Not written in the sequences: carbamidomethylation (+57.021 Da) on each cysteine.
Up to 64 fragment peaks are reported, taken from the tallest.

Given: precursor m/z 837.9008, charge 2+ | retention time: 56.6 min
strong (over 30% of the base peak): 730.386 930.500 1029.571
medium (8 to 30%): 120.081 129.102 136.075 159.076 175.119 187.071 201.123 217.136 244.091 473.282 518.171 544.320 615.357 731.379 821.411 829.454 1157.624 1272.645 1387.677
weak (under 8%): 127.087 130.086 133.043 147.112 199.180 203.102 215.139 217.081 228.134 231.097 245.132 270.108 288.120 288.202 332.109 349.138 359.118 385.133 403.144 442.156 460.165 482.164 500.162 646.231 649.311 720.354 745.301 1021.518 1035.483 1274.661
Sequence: DATDDQVTVDAANAIR
Probability correct: 99%
Molecular formula: C67H111N21O29
Share of listed intensity explained: 76%
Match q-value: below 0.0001
Source protein: Isocitrate dehydrogenase [NADP] (DPMN_100112, A0A9D4R7W7)
Residues: 38-53
Organism: Dreissena polymorpha
Measured neutral mass: 1673.787 Da
Peak labels:
* 159.08 = a2
* 175.12 = y1
* 187.07 = b2
* 201.12 = internal-VT
* 217.08 = internal-TD
* 228.13 = internal-QV
* 244.09 = internal-DQ
* 270.11 = b3-H2O
* 288.12 = b3
* 288.20 = y2
* 332.11 = internal-TDD
* 359.12 = internal-DDQ
* 385.13 = b4-H2O
* 403.14 = b4
* 460.17 = internal-TDDQ
* 473.28 = y4
* 500.16 = b5-H2O
* 518.17 = b5
* 544.32 = y5
* 615.36 = y6
* 646.23 = b6
* 730.39 = y7
* 745.30 = b7
* 829.45 = y8
* 930.50 = y9
* 1029.57 = y10
* 1157.62 = y11
* 1272.65 = y12
* 1387.68 = y13

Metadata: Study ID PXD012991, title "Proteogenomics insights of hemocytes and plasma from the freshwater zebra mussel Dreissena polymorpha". The sample was taken from Dreissena polymorpha. Peptides were produced with trypsin as the protease. Instrument used: Q Exactive.